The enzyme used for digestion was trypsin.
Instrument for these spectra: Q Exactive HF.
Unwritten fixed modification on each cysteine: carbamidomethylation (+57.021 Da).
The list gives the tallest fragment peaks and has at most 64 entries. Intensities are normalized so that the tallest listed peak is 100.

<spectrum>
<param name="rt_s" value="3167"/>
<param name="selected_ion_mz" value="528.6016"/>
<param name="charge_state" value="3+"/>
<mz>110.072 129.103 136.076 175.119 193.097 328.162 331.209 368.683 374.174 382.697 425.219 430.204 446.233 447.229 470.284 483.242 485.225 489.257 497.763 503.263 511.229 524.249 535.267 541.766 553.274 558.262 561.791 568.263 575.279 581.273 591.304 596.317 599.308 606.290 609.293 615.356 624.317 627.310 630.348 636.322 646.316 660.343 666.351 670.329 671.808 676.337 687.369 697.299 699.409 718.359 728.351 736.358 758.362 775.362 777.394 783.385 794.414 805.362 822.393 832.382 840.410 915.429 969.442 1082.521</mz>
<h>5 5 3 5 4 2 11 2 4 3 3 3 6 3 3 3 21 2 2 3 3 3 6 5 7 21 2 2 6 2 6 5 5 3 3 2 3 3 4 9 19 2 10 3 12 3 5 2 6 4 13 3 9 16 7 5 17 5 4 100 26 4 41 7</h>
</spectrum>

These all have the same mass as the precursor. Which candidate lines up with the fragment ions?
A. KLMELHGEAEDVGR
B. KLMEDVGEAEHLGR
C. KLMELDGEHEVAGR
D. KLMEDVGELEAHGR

KLMELHGEAEDVGR, choice A. Matched b and y ions: 15 for A, 6 for B, 9 for C and 6 for D.

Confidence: confident
Explained peaks: y8 (832.382), y9 (969.442), y9++ (485.225), y6 (646.316), y7 (775.362), y13++ (728.351), y12++ (671.808), y3 (331.209), y10 (1082.521), y5 (575.279), y4 (446.233), y10++ (541.766), y1 (175.119), imm H (110.072), internal LME (374.174), y11++ (606.290), b5 (615.356)